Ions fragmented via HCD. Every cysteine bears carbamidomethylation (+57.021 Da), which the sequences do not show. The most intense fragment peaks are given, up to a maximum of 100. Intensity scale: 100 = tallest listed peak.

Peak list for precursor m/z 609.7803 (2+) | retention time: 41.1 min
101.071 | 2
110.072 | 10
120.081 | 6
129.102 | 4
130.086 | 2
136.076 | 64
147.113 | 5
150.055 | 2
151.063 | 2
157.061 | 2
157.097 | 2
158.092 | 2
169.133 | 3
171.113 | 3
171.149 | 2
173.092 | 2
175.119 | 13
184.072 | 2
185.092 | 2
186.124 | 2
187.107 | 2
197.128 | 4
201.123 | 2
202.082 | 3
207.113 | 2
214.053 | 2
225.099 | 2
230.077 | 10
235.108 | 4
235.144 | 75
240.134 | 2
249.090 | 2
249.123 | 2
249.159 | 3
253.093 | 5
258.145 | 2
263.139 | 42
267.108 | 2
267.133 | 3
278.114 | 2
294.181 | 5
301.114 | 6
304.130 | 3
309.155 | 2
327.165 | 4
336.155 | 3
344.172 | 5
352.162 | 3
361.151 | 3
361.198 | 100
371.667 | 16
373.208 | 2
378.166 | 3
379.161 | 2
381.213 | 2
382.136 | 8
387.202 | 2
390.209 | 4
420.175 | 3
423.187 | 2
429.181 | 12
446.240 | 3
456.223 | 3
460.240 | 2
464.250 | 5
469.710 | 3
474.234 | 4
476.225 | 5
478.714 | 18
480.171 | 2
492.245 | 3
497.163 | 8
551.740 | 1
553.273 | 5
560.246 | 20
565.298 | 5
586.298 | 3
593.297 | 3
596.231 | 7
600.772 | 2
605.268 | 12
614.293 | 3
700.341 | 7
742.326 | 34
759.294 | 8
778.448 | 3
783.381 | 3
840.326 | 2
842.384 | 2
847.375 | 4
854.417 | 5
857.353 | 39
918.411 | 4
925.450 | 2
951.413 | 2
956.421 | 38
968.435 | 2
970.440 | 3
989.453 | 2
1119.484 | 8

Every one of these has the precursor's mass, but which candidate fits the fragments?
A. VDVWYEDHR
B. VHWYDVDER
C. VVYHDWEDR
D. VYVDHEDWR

D.

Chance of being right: 99%
Fragment matches: H immonium (110.072), Y immonium (136.076), y1-NH3 (158.092), y1 (175.119), int DH-CO (225.099), a2 (235.144), int DH (253.093), b2 (263.139), int HE (267.108), y2-NH3 (344.172), int VDH (352.162), y2 (361.198), y5 2+ (371.667), int YVD (378.166), int DHE (382.136), y6-H2O 2+ (420.175), y6 2+ (429.181), y7-H2O 2+ (469.710), y3 (476.225), y7 2+ (478.714), int DHED (497.163), y8 2+ (560.246), a5 (586.298), prec-H2O 2+ (600.772), y4 (605.268), b5 (614.293), y5 (742.326), y6-NH3 (840.326), y6 (857.353), y7 (956.421), y8 (1119.484)